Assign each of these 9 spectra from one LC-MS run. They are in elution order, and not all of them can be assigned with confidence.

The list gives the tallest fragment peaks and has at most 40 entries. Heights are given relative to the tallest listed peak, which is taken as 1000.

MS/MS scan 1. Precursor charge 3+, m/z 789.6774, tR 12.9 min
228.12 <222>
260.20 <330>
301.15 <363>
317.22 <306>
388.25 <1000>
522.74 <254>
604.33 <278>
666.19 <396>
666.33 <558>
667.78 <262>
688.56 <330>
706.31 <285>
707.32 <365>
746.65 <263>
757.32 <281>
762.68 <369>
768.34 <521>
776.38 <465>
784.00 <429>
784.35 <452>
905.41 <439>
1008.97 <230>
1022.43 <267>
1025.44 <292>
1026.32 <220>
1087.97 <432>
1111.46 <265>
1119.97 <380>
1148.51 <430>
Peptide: KD[+57.0215]QGGYTM[+15.9949]HQDQEGDTDAGLK
Estimated confidence: 30%
Other possibilities: [+57.0215]-KDQGGYTM[+15.9949]HQDQEGDTDAGLK, 30%; K[+57.0215]DQGGYTM[+15.9949]HQDQEGDTDAGLK, 10%
Too few site-determining ions to place the modification firmly.
Labelled peaks, assuming the first:
260.20	y2
301.15	b2
317.22	y3
388.25	y4
604.33	y6
667.78	b11 2+
706.31	b6
707.32	y13 2+
768.34	precursor-CH4SO 3+
776.38	y8
784.00	precursor-NH3 3+
905.41	y9
1025.44	y19-NH3 2+
1087.97	y20-CH4SO 2+
1111.46	y20-NH3 2+
1119.97	y20 2+
1148.51	y11

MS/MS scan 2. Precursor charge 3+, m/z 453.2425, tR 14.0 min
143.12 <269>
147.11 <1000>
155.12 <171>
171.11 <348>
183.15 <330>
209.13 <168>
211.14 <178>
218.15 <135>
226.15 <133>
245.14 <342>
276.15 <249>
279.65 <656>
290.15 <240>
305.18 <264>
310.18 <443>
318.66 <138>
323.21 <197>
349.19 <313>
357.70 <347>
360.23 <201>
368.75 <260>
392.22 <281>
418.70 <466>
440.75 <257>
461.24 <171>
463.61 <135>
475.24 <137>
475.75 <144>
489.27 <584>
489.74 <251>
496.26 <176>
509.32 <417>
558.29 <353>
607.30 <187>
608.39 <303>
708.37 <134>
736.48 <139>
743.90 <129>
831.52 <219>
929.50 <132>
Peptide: [+26.0157]-AKTDHGAEIVYK
Estimated confidence: 70%
Other possibilities: nothing close
Labelled peaks:
147.11	y1
209.13	b2-NH3
226.15	b2
290.15	b5 2+
310.18	y2
318.66	b6 2+
392.22	y3-NH3
418.70	b8 2+
475.24	b9 2+
475.75	b9 2+ isotope

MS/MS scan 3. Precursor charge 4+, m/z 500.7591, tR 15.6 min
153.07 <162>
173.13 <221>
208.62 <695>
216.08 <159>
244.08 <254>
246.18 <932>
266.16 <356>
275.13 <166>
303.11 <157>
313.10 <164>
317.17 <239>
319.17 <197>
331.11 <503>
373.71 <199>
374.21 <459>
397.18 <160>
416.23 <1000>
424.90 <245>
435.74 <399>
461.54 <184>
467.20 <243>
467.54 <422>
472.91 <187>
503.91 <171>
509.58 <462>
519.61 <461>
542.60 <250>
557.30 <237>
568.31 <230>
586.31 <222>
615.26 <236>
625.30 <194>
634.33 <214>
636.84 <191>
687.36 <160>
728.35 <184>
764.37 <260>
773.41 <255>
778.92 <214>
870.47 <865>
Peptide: [+26.0157]-C[+57.0215]GSLGNIHHKPGGGQVEVK
Estimated confidence: 85%
Other possibilities: nothing close
Calculated mass: 1999.0058 Da
Bonds covered: 11 of 18
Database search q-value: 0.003
Labelled peaks:
216.08	a2
244.08	b2
246.18	y2
266.16	internal HK
275.13	internal HH
303.11	a3
313.10	b3-H2O
331.11	b3
397.18	internal PGGGQ
424.90	y12 3+
435.74	y9 2+
509.58	b15 3+
519.61	y15 3+
542.60	b16 3+
557.30	y16 3+
568.31	y11 2+
586.31	y17 3+
615.26	b6
636.84	y12 2+
728.35	b7
773.41	y8
778.92	y15 2+
870.47	y9

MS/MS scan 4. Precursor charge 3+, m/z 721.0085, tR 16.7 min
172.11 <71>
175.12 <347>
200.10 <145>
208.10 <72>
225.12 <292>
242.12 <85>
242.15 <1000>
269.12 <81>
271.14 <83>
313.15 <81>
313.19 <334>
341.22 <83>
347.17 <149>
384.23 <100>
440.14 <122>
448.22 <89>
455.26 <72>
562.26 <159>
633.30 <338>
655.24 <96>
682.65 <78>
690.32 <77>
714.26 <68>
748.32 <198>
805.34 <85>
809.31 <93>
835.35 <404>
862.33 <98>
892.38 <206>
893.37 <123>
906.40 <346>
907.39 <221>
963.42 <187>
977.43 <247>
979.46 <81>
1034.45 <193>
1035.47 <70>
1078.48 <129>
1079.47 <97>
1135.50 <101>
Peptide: IQAAASTPTNATAASD[+57.0215]ANTGDR
Estimated confidence: 40%
Other possibilities: nothing close
Labelled peaks:
172.11	internal QA-CO
175.12	y1
200.10	internal QA
225.12	b2-NH3
242.15	b2
271.14	internal QAA
313.15	internal PTN
313.19	b3
347.17	y3
384.23	b4
448.22	y4
455.26	b5
562.26	y5
633.30	y6
805.34	y7
892.38	y8
963.42	y9
1034.45	y10
1135.50	y11

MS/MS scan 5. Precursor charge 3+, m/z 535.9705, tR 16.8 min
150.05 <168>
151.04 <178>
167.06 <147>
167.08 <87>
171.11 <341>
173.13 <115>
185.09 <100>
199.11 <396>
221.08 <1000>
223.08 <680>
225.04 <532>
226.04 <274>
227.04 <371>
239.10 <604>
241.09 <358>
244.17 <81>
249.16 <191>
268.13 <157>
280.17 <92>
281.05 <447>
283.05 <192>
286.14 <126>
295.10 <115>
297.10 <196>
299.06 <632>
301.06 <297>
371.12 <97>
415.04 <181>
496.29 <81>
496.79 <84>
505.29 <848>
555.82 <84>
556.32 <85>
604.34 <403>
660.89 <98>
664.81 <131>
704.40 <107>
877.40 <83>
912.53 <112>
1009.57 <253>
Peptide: TPSLPTPPTREPK[+57.0215]K
Estimated confidence: 20%
Other possibilities: TPSLPTPPTRE[+57.0215]PKK, 15%
Too few site-determining ions to place the modification firmly.
Labelled peaks, assuming the first:
171.11	a2
199.11	b2
268.13	b3-H2O
286.14	b3
496.29	y8-H2O 2+
496.79	y8-H2O 2+ isotope
505.29	y8 2+
555.82	y9 2+
556.32	y9 2+ isotope
604.34	y10 2+
660.89	y11 2+
704.40	y12 2+
912.53	y7
1009.57	y8

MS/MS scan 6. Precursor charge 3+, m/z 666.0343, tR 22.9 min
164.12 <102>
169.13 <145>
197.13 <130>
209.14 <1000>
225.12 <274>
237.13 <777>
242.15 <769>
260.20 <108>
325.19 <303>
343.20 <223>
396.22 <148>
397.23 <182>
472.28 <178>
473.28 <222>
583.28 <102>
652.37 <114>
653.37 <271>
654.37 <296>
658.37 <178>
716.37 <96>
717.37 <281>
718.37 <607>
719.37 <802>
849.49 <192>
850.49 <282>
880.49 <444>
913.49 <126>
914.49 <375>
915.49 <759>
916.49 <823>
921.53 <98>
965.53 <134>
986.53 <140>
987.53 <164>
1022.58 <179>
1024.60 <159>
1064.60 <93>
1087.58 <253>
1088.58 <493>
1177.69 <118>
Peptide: no reliable match

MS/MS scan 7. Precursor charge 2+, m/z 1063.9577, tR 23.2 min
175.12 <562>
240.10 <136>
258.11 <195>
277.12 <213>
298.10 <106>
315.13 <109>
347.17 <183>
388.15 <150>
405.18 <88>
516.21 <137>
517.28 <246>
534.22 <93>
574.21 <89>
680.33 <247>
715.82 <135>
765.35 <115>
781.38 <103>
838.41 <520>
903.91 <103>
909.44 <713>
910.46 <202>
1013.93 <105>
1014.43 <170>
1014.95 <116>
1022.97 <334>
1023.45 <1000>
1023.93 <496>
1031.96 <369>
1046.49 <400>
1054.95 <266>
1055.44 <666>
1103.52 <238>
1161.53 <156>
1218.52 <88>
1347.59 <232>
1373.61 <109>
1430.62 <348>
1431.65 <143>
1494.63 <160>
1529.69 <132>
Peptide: QEFEVM[+15.9949]E[+57.0215]DHAGTYGLGDR
Estimated confidence: 70%
Other possibilities: nothing close
Labelled peaks:
175.12	y1
240.10	b2-H2O
258.11	b2
277.12	internal EF
347.17	y3
388.15	b3-NH3
405.18	b3
516.21	b4-H2O
534.22	b4
781.38	y7
838.41	y8
909.44	y9
1031.96	precursor-CH4SO 2+
1046.49	y10
1054.95	precursor-H2O 2+
1055.44	precursor-NH3 2+
1161.53	y11
1347.59	y12
1430.62	y13-CH4SO
1494.63	y13
1529.69	y14-CH4SO

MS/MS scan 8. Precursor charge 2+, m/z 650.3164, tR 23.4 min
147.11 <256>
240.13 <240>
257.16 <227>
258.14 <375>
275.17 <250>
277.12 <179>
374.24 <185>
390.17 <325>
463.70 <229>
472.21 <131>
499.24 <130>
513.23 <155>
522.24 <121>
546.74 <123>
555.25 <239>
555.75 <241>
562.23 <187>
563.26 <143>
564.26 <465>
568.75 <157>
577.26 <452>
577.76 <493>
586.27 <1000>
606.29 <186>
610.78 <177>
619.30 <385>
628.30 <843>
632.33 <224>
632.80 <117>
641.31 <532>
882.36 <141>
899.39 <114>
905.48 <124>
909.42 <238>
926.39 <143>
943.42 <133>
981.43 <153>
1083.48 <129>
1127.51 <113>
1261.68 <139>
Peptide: VTGVPGTEFVQK and a calcium ion in place of two protons (+37.947 Da), position not fixed by the fragments
Estimated confidence: 40%
Other possibilities: nothing close
Labelled peaks:
147.11	y1
240.13	b3-H2O
257.16	y2-H2O
258.14	b3
275.17	y2
374.24	y3
463.70	y8-NH3 2+
472.21	y8 2+
513.23	y9-NH3 2+
641.31	precursor-H2O 2+
926.39	b9
943.42	y8

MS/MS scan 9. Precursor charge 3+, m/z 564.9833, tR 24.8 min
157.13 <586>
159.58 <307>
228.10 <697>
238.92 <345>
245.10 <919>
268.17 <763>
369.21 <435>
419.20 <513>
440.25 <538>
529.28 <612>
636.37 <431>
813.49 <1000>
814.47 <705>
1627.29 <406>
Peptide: [+26.0157]-LQTAPVPM[+15.9949]PDLKNVK
Estimated confidence: 35%
Other possibilities: nothing close
Labelled peaks:
245.10	internal PM[+15.9949]
268.17	b2
369.21	b3
440.25	b4
636.37	b6
813.49	y7

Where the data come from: The sample material stems from Homo sapiens. The study asks how tau filament core structure and phosphorylation of the disordered fuzzy coat affect tau seeding in primary neurons and mice. For the proteomics part, tau was phosphorylated in vitro with single kinases (CK1 delta, GSK3 beta, SAPK4) or a combination of all three. Excised gel bands were analysed by LC-MS/MS to map phosphorylation sites against untreated tau, with one run per treatment. Recorded for this sample: treatment: GSK3 beta + SAPK4 (MAPK13) + CK1 delta kinases. Cleavage enzyme: trypsin. The fragmentation method was HCD, and the measurements were made on Orbitrap Exploris 480.